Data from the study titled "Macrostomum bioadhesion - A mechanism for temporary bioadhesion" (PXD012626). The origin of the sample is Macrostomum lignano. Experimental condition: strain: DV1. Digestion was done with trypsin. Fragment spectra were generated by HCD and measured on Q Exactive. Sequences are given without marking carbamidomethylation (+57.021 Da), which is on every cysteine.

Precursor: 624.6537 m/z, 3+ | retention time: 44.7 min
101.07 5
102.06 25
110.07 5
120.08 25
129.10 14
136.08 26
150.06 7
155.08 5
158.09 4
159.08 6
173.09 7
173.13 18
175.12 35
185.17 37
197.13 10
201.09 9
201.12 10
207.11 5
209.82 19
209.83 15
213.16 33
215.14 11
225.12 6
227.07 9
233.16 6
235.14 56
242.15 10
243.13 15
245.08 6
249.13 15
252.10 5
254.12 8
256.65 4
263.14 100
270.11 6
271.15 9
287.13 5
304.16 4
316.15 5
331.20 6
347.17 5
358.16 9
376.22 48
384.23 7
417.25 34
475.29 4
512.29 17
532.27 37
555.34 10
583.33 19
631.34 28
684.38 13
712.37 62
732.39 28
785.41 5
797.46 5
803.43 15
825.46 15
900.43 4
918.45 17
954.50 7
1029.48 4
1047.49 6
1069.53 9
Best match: NRLQAELEDATVDLER
ID confidence: secure, 99%
Alternatives: none found
PTMs: none
Molecular formula: C77H130N24O30
Calculated monoisotopic mass: 1870.9385 Da
Error: +0.4 ppm
Bonds covered: 14 of 15
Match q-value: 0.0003
Observed mass: 1870.939 Da
Peak labels: 712.37 b(6) | 532.27 y(4) | 175.12 y(1) | 417.25 y(3) | 732.39 y(6) | 631.34 y(5) | 102.06 immonium E | 583.33 b(5) | 918.45 y(8) | 512.29 b(4) | 825.46 b(7) | 803.43 y(7) | 684.38 a(6) | 555.34 a(5) | 1069.53 b(9) | 358.16 internal-LED | 271.15 b(2) | 254.12 b(2)-NH3 | 954.50 b(8) | 384.23 b(3) | 1047.49 y(9) | 797.46 a(7) | 101.07 immonium Q | 287.13 y(2)-NH3 | 785.41 y(7)-H2O | 316.15 internal-TVD | 1029.48 y(9)-H2O | 158.09 y(1)-NH3 | 256.65 b(4)++ | 304.16 y(2)